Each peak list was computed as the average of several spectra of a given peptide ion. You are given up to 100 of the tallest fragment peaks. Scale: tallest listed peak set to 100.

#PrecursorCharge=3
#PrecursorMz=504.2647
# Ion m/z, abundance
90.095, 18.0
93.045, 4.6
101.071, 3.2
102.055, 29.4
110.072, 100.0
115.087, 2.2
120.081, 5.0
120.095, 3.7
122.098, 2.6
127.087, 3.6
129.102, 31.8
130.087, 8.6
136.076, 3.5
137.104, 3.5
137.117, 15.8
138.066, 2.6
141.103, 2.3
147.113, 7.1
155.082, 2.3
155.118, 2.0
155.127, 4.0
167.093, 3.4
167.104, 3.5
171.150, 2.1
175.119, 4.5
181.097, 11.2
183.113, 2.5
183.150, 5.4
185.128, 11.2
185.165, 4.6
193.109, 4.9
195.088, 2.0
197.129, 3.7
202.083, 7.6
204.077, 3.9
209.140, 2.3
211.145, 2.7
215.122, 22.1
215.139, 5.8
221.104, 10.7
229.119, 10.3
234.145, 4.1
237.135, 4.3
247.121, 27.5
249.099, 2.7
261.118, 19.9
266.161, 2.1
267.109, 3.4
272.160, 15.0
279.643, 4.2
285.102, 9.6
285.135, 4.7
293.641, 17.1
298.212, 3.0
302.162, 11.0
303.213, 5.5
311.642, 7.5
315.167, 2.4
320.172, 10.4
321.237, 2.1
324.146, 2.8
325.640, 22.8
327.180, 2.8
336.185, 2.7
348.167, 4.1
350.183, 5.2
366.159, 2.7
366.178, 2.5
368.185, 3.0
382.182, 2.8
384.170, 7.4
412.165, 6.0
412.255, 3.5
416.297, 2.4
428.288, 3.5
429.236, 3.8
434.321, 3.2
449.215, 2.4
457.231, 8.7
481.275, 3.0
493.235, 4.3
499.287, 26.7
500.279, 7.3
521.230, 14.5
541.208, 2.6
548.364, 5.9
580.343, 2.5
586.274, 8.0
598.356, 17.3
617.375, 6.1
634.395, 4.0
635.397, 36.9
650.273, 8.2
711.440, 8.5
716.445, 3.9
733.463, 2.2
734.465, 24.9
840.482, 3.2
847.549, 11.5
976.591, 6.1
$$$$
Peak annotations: 285.10 [b2 +HM(+15.99)] | 384.17 [b3 +V] | 521.23 [b4 +H] | 261.12 [b4++] | 650.27 [b5 +E] | 325.64 [b5++] | 382.18 [b6++ +L] | 221.10 [b2-CH4SO] | 320.17 [b3-CH4SO] | 366.16 [b3-H2O] | 457.23 [b4-CH4SO] | 586.27 [b5-CH4SO] | 493.24 [a4] | 315.17 [int. SNL] | 348.17 [int. VHE-H2O] | 366.18 [int. VHE] | 429.24 [int. ELVS] | 102.06 [immonium E] | 110.07 [immonium H]
Matches:
- HM(+15.99)VHELVSNLR(+15.99)K(+15.99)	good, 90%
Theoretical neutral mass: 1509.7722 Da
Protein: Triosephosphate isomerase (tpiA, P0A858)
Residues: 17-28
Species: Escherichia coli
Order taken from the database: H1-M2, V7-K12

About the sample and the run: The sample comes from Escherichia coli. Fragmentation was carried out by HCD.